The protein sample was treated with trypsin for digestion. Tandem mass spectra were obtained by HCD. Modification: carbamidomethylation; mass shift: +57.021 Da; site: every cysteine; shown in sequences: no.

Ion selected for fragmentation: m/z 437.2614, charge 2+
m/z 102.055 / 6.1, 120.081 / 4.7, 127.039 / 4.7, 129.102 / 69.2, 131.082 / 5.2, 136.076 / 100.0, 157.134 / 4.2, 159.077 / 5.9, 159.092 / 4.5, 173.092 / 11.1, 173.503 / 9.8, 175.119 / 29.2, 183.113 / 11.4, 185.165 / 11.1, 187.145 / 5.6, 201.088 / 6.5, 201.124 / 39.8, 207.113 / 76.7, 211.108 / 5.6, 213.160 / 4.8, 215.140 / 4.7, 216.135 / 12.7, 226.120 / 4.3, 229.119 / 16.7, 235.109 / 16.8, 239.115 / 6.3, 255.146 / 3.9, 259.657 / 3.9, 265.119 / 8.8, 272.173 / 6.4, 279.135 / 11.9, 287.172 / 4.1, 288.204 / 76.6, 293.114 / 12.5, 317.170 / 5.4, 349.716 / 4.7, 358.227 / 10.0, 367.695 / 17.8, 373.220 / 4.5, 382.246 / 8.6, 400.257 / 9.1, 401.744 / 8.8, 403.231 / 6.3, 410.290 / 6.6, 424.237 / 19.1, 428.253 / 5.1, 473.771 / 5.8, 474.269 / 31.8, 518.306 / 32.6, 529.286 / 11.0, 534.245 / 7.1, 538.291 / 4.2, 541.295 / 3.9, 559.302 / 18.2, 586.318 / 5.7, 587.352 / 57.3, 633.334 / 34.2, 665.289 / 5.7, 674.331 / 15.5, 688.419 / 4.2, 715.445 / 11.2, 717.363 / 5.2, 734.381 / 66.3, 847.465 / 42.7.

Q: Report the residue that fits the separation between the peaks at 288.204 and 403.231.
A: They sit 115.027 apart, and that matches aspartate (D) (residue mass 115.027).

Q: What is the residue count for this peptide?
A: The peptide has 8 residues.

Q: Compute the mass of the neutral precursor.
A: 872.508 Da, obtained as 2 × (m/z − 1.00728).

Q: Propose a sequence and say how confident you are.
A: ASKLADLR
Assignment confidence: high
Also possible: none in contention

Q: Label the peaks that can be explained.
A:
175.119 → y(1)
288.204 → y(2)
403.231 → y(3)
474.269 → y(4)
587.352 → y(5)
715.445 → y(6)
358.227 → y(6)^2
401.744 → y(7)^2
159.077 → b(2)
287.172 → b(3)
400.257 → b(4)
586.318 → b(6)
349.716 → y(6)-NH3^2
382.246 → b(4)-H2O
131.082 → a(2)
428.253 → p-H2O^2

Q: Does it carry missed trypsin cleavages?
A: Uncut after K3; total 1.

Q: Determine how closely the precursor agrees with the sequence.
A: Error in ppm: +0.3 (calculated m/z 437.2613).

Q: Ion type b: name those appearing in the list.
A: b2, b3, b4 and b6.